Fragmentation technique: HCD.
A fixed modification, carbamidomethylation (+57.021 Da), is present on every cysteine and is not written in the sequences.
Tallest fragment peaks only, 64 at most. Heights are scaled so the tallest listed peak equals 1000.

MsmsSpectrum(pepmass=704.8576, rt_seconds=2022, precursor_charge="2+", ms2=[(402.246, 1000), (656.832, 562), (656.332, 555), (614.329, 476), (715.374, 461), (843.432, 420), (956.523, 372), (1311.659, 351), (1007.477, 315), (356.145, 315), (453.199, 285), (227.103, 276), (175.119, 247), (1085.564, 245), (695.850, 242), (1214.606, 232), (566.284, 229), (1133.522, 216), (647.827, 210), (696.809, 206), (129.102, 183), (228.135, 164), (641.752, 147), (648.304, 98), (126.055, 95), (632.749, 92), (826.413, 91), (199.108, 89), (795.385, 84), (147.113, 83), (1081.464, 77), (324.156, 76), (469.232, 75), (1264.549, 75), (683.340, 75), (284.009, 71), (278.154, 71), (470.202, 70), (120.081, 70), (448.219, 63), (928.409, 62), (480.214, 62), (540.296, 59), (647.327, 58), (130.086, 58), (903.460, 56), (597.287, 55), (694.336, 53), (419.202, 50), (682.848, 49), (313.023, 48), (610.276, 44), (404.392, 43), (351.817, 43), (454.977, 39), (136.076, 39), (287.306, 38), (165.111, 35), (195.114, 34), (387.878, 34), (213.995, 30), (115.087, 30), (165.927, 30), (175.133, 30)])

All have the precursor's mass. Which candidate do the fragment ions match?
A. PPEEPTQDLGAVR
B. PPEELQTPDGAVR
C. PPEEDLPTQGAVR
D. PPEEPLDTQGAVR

B, which is PPEELQTPDGAVR. A count of matched b and y ions gives 11 for A, 17 for B, 11 for C and 11 for D.

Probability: 99%
Peak identities:
175.119 y1
195.114 b2
199.108 int TP
227.103 int PE
228.135 int GAV
324.156 b3
356.145 int PEE
402.246 y4
453.199 b4
469.232 int PEEL
566.284 b5
597.287 int PEELQ
614.329 y6
647.327 y12-H2O^2
647.827 y12-NH3^2
656.332 y12^2
656.832 y12^2 isotope
694.336 b6
695.850 precursor-H2O^2
715.374 y7
795.385 b7
826.413 y8-NH3
843.432 y8
956.523 y9
1007.477 b9
1085.564 y10
1214.606 y11
1311.659 y12